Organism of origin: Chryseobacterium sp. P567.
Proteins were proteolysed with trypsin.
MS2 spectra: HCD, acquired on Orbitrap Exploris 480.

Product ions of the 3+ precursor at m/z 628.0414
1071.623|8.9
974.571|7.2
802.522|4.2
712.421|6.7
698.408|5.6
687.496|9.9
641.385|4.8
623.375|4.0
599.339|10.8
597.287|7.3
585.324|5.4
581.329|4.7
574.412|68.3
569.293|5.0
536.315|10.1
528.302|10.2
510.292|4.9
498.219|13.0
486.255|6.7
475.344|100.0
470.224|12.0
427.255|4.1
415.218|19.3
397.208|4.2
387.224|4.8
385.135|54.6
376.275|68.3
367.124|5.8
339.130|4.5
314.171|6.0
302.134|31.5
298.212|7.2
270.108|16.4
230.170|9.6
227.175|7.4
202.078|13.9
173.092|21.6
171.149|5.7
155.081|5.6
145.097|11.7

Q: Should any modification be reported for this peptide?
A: Yes, as follows: a TMT 6/10/11-plex tag on K16.

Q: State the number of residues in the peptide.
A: 16 amino acid residues.

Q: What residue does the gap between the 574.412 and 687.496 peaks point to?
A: The peaks are 113.084 apart, matching leucine or isoleucine (L/I) with residue mass 113.084.

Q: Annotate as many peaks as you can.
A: 145.097 -> a2; 155.081 -> b2-H2O; 173.092 -> b2; 227.175 -> int(II); 230.170 -> intact tag; 270.108 -> int(PGD); 298.212 -> int(ILA); 302.134 -> b3; 314.171 -> int(AEI); 376.275 -> y1; 385.135 -> int(PGDD); 387.224 -> a4; 397.208 -> b4-H2O; 415.218 -> b4; 427.255 -> int(AEII); 475.344 -> y2; 498.219 -> int(PGDDI); 510.292 -> b5-H2O; 528.302 -> b5; 536.315 -> y8++; 574.412 -> y3; 597.287 -> int(PGDDIV); 623.375 -> b6-H2O; 641.385 -> b6; 687.496 -> y4; 712.421 -> b7; 802.522 -> y5; 974.571 -> y7; 1071.623 -> y8

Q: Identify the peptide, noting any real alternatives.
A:
#1 TAEIILAVPGDDIVVK(tmt): 99%